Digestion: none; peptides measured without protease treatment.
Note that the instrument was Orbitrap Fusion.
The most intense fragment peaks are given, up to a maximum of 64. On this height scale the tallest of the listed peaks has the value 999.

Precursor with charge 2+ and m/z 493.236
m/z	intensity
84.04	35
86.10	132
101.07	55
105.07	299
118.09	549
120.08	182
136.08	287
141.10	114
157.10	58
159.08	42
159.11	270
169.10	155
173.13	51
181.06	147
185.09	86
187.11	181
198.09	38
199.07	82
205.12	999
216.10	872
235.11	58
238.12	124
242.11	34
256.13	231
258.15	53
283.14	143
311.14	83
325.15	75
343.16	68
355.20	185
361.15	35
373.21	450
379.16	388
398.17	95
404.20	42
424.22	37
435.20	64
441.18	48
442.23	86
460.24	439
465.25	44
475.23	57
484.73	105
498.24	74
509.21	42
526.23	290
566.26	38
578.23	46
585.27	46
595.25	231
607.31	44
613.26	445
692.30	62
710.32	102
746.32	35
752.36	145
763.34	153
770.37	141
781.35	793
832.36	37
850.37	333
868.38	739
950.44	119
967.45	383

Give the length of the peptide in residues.
9 residues in total.

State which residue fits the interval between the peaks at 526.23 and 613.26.
The residue matching the gap of 87.03 is serine (S), residue mass 87.03.

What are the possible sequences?
SQYFSPASV, 99%

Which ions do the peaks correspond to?
84.04 immonium Q-NH3
101.07 immonium Q
118.09 y1
120.08 immonium F
136.08 immonium Y
141.10 internal PA-CO
157.10 internal SP-CO
159.08 internal AS
169.10 internal PA
185.09 internal SP
187.11 y2-H2O
198.09 b2-H2O
199.07 b2-NH3
205.12 y2
216.10 b2
235.11 internal FS
238.12 internal SPA-H2O
256.13 internal SPA
258.15 y3-H2O
283.14 internal YF-CO
311.14 internal YF
343.16 internal SPAS
355.20 y4-H2O
361.15 b3-H2O
373.21 y4
379.16 b3
398.17 internal YFS
442.23 y5-H2O
460.24 y5
498.24 a4
509.21 b4-NH3
526.23 b4
585.27 a5
595.25 b5-H2O
607.31 y6
613.26 b5
692.30 b6-H2O
710.32 b6
752.36 y7-H2O
763.34 b7-H2O
770.37 y7
781.35 b7
850.37 b8-H2O
868.38 b8